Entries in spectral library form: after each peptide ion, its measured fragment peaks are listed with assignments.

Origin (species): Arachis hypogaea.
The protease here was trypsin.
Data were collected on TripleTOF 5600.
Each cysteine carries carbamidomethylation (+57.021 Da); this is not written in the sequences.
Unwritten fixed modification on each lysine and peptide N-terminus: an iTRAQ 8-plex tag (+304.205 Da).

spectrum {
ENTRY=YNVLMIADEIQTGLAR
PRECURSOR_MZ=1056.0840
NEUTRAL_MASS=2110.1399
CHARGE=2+
136.073: 30 (imm Y)
138.055: 25
168.061: 21
175.115: 36
201.177: 21
204.084: 35
219.191: 27
284.123: 18
305.207: 23
352.201: 34
369.224: 195
370.238: 25
440.275: 25 (a1)
468.277: 146 (b1)
581.361: 176
582.306: 26
582.329: 21 (b2)
582.374: 17
596.354: 55
645.368: 22 (y6)
653.383: 17 (a3)
681.384: 46 (b3)
766.457: 17
794.468: 55 (b4)
811.507: 22
851.436: 25
880.470: 26
881.518: 22
887.484: 49 (y8)
887.518: 40
925.481: 23
925.514: 34 (b5)
925.548: 17
981.526: 26
982.573: 21
982.598: 29
1038.584: 17 (b6)
1047.564: 26 (parent-NH3^2)
1048.085: 17
1053.595: 19
1073.548: 33 (y10)
1073.583: 31
1109.638: 22 (b7)
1168.663: 18
1186.630: 22 (y11)
1186.669: 28
1197.608: 19
1205.466: 18
1240.667: 20
1281.696: 28
1281.736: 42
1282.764: 25
1317.703: 54 (y12)
1361.713: 17
1378.661: 19
1379.741: 19
1430.764: 44 (y13)
1430.813: 35
1431.786: 27
1451.698: 21
1455.703: 18
1550.769: 18
1883.905: 43
2111.151: 999 (parent)
}
Chance of being right: 99%